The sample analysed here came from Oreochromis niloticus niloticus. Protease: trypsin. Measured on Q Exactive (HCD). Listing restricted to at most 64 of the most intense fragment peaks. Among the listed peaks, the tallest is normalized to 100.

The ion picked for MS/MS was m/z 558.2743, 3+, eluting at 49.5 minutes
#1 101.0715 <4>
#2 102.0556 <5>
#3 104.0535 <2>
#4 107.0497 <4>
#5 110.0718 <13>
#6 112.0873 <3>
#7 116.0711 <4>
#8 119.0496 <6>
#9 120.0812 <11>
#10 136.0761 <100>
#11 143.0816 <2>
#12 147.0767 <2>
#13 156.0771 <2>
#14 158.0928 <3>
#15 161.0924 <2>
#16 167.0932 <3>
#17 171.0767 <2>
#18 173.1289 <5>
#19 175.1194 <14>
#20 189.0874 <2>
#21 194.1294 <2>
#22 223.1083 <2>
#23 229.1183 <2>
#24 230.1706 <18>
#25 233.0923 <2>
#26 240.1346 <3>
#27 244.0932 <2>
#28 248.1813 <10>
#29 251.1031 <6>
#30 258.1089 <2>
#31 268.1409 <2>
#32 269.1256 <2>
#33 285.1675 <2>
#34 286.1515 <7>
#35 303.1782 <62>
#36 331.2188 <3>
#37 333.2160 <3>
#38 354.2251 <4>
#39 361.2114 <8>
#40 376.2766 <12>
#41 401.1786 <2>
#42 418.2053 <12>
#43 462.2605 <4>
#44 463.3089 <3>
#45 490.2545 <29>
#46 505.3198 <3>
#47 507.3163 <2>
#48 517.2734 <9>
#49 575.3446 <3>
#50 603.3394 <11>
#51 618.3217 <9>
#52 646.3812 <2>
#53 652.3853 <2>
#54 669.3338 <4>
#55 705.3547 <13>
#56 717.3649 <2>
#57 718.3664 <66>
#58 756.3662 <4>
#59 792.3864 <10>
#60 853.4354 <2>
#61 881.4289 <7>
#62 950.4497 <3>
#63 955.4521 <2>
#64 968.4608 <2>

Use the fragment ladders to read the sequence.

From precursor m/z 558.2743 and charge 3+, the neutral mass comes to 1671.801 Da.

Stepping through the y ions from the C-terminus, beginning from water plus a proton (19.018):
y1 175.1194: +156.1016 = R
y2 303.1782: +128.0588 = Q
y3 418.2053: +115.0271 = D
y4 517.2734: +99.0681 = V
y5 618.3217: +101.0483 = T
y6 705.3547: +87.0330 = S
y7 792.3864: +87.0317 = S
y8 955.4521: +163.0657 = Y
Whole peptide (MH+) minus the last y ion: 717.36 = an unassigned stretch

b-ion ladder, read starting at the N-terminus, from a single proton (1.007):
b1 361.2114: +360.2041 = M with the terminal +229.16
b2 490.2545: +129.0431 = E
b3 603.3394: +113.0849 = L/I
b4 718.3664: +115.0270 = D
b5 881.4289: +163.0625 = Y
b6 968.4608: +87.0319 = S

The peptide assignment is (tmt)-MEIDYSSTVDQR, for which the calculated mass is 1671.798 Da. Caveat: nothing in these steps tells L from I.

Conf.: 0.99
Peak annotations: 101.0715 = immonium Q; 102.0556 = immonium E; 104.0535 = immonium M; 112.0873 = immonium R-NH3; 136.0761 = immonium Y; 158.0928 = y1-NH3+; 161.0924 = int(ST-CO); 171.0767 = int(ST-H2O); 175.1194 = y1+; 189.0874 = int(ST); 223.1083 = int(YS-CO); 229.1183 = int(ID); 230.1706 = intact tag; 233.0923 = int(YS-H2O); 244.0932 = int(DQ); 251.1031 = int(YS); 285.1675 = y2-H2O+; 286.1515 = y2-NH3+; 303.1782 = y2+; 333.2160 = a1+; 361.2114 = b1+; 401.1786 = y3-NH3+; 418.2053 = y3+; 462.2605 = a2+; 490.2545 = b2+; 517.2734 = y4+; 575.3446 = a3+; 603.3394 = b3+; 618.3217 = y5+; 705.3547 = y6+; 718.3664 = b4+; 792.3864 = y7+; 853.4354 = a5+; 881.4289 = b5+; 950.4497 = b6-H2O+; 955.4521 = y8+; 968.4608 = b6+